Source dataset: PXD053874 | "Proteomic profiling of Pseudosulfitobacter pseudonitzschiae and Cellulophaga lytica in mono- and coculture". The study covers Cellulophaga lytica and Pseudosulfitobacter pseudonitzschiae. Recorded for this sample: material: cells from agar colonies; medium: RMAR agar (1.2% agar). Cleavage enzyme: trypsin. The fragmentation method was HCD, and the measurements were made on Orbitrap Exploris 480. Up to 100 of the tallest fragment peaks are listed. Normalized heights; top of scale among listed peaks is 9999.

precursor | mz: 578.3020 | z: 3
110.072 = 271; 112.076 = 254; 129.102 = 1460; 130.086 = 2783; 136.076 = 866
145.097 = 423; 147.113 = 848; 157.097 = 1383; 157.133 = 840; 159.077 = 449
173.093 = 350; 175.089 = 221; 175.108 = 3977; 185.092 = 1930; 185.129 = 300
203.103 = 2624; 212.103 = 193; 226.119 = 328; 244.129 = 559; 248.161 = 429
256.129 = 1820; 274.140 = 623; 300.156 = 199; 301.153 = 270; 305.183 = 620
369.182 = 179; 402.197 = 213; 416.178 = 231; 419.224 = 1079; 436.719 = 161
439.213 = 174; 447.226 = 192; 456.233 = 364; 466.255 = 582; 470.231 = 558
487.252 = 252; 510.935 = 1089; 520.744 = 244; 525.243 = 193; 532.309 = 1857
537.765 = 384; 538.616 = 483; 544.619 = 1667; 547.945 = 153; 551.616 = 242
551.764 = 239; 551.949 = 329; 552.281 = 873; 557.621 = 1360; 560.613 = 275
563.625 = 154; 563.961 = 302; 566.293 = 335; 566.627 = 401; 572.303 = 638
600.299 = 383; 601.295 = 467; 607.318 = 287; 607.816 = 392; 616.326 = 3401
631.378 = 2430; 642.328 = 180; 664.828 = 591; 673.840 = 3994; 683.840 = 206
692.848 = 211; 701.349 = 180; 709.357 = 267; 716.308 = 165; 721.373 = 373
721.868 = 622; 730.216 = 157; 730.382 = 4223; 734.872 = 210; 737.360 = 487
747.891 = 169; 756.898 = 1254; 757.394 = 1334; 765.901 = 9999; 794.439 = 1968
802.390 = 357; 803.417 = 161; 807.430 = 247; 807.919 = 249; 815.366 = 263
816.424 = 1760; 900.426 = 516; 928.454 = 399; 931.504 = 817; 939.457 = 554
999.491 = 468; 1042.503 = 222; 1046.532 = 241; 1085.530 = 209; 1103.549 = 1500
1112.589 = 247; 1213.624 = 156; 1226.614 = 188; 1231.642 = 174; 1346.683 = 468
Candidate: TTAIDKGDHYVLNGTK
Assignment confidence: 99%
Modified residues: none
Molecular formula: C75H121N21O26
Monoisotopic mass: 1731.8792 Da
Cleavages seen: 15 of 15
Species: Cellulophaga lytica
Annotated peaks:
  110.072 imm. H
  129.102 y1-H2O
  130.086 y1-NH3
  136.076 imm. Y
  145.097 int. TA-CO
  147.113 y1
  157.133 int. AI-CO
  159.077 int. GT
  173.093 int. TA
  175.108 a2
  185.092 b2-H2O
  185.129 int. AI
  203.103 b2
  244.129 int. DK
  248.161 y2
  256.129 b3-H2O
  274.140 b3
  300.156 int. AID
  301.153 int. DKG
  305.183 y3
  402.197 y4-NH3
  416.178 int. DKGD
  419.224 y4
  466.255 y8 2+
  470.231 b9 2+
  510.935 y14 3+
  532.309 y5
  544.619 y15 3+
  551.764 b10 2+
  552.281 y10 2+
  572.303 prec-H2O 3+
  601.295 b11 2+
  607.318 y11-H2O 2+
  607.816 y11-NH3 2+
  616.326 y11 2+
  631.378 y6
  664.828 y12-H2O 2+
  673.840 y12 2+
  721.373 y13-H2O 2+
  721.868 y13-NH3 2+
  730.382 y13 2+
  756.898 y14-H2O 2+
  757.394 y14-NH3 2+
  765.901 y14 2+
  794.439 y7
  802.390 b8
  816.424 y15 2+
  931.504 y8
  939.457 b9
  1046.532 y9
  1085.530 y10-H2O
  1103.549 y10
  1213.624 y11-H2O
  1231.642 y11
  1346.683 y12